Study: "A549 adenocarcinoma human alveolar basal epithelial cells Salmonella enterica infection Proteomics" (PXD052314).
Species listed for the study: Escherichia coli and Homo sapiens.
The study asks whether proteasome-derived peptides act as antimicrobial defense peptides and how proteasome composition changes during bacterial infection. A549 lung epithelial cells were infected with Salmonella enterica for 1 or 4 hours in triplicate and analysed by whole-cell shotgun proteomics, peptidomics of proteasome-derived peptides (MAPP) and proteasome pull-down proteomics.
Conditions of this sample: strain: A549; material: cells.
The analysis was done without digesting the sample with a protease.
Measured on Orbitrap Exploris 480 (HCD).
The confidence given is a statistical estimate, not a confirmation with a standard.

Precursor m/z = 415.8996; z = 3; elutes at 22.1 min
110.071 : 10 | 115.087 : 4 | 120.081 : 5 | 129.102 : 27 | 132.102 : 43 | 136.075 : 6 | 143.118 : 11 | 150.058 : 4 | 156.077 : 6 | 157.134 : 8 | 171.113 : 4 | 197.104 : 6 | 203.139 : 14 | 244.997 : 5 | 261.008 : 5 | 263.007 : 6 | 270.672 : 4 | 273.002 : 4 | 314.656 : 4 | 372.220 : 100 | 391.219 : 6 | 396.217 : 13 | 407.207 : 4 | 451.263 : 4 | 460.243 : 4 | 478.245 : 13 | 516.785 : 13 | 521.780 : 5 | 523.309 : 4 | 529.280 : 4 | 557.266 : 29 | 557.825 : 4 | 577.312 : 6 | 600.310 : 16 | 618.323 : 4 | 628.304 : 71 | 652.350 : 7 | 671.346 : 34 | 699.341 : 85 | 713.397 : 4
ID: GRIGREVATRM, 90%
Calculated monoisotopic mass: 1244.6772 Da; Error: -0.2 ppm; Share of listed intensity explained: 11%; Protein match: D-3-phosphoglycerate dehydrogenase (PHGDH, O43175); Organism: Homo sapiens; Observed mass: 1244.677 Da; Residues whose order the peaks leave open: G1-R2, G4-R5, T9-R10
Peak labels:
110.071 : 10 [?] | 115.087 : 4 [?] | 120.081 : 5 [?] | 129.102 : 27 [?] | 132.102 : 43 [?] | 136.075 : 6 [?] | 143.118 : 11 [?] | 150.058 : 4 [y_1] | 156.077 : 6 [?] | 157.134 : 8 [?] | 171.113 : 4 [?] | 197.104 : 6 [b_2-NH3] | 203.139 : 14 [?] | 244.997 : 5 [?] | 261.008 : 5 [?] | 263.007 : 6 [?] | 270.672 : 4 [b_5^2] | 273.002 : 4 [?] | 314.656 : 4 [?] | 372.220 : 100 [?] | 391.219 : 6 [?] | 396.217 : 13 [?] | 407.207 : 4 [y_3] | 451.263 : 4 [?] | 460.243 : 4 [y_8^2] | 478.245 : 13 [y_4] | 516.785 : 13 [y_9^2] | 521.780 : 5 [?] | 523.309 : 4 [b_5-NH3] | 529.280 : 4 [?] | 557.266 : 29 [?] | 557.825 : 4 [?] | 577.312 : 6 [y_5] | 600.310 : 16 [?] | 618.323 : 4 [?] | 628.304 : 71 [?] | 652.350 : 7 [b_6-NH3] | 671.346 : 34 [?] | 699.341 : 85 [?] | 713.397 : 4 [?]